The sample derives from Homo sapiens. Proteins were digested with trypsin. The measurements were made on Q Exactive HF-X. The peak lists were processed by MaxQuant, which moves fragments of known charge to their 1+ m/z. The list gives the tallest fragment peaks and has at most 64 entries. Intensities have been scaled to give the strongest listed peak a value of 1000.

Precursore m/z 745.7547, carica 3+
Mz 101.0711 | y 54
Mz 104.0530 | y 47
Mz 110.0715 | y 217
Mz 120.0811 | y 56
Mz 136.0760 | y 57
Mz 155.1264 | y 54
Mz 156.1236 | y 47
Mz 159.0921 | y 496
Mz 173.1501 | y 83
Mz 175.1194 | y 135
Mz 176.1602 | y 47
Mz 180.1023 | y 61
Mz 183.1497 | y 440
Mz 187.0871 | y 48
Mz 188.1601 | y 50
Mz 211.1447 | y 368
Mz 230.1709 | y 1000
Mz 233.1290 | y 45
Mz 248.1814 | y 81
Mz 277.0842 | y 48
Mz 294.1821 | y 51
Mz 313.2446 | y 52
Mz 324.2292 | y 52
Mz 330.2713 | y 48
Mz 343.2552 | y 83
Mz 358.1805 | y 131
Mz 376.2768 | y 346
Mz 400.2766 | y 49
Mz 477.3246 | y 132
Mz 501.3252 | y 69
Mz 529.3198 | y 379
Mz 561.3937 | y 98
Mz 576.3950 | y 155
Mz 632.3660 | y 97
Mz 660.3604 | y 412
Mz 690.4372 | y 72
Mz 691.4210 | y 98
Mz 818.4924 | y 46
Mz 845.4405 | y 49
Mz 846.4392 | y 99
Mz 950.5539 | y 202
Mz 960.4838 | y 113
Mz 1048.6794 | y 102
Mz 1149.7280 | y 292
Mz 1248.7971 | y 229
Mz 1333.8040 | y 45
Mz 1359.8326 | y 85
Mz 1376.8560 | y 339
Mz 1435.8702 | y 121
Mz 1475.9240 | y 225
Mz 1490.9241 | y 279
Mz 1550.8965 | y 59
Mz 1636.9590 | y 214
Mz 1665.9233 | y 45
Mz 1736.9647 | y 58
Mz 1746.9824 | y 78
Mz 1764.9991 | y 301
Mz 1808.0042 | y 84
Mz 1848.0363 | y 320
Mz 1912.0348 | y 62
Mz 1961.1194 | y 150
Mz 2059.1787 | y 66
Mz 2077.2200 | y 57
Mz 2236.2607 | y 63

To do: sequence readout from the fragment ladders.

Precursor m/z 745.7547 at 3+ works out to 2234.242 Da neutral mass.

y fragments, read from the C-terminus, starting with one water and one proton (19.018):
y1 376.2768: +357.2590 = K(+229.16)
y2 477.3246: +101.0478 = T
y3 576.3950: +99.0704 = V
y4 691.4210: +115.0260 = D
y5 1048.6794: +357.2584 = K(+229.16)
y6 1149.7280: +101.0486 = T
y7 1248.7971: +99.0691 = V
y8 1376.8560: +128.0589 = Q
y9 1475.9240: +99.0680 = V
y11 1764.9991: +289.0751 = maybe C(+57.02) + E; order not shown
y12 1912.0348: +147.0357 = M(+15.99)
Whole peptide (MH+) minus the last y ion: 323.21 = a stretch of undetermined residues

Start at 1.007 (a proton) and follow the b series from the N-terminus:
b2 211.1447: +210.1374 = maybe L/I + P; order not shown
b3 324.2292: +113.0845 = L/I

Putting the steps together: {210.1374}LM[Oxidation]{289.0751}VQVTK[TMT6plex]DVTK[TMT6plex]. This is not a full sequence. L = Leu or Ile.

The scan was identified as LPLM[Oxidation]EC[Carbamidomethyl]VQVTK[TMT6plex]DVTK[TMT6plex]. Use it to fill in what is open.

210.1374 = LP (calculated 210.137)
289.0751 = EC[Carbamidomethyl] (calculated 289.073)
The whole peptide comes to 2234.242 Da, against 2234.242 measured.

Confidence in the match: confident
Interpreted peaks:
mz,ion
101.07,Imm-Q
104.05,Imm-M
183.15,a2
211.14,b2
230.17,whole tag
324.23,b3
358.18,internal-PLM[Oxidation]
376.28,y1
477.32,y2
576.40,y3
691.42,y4
1048.68,y5
1149.73,y6
1248.80,y7
1359.83,y8-NH3
1376.86,y8
1475.92,y9
1746.98,y11-H2O
1765.00,y11
1848.04,y12-CH4SO
1912.03,y12
1961.12,y13-CH4SO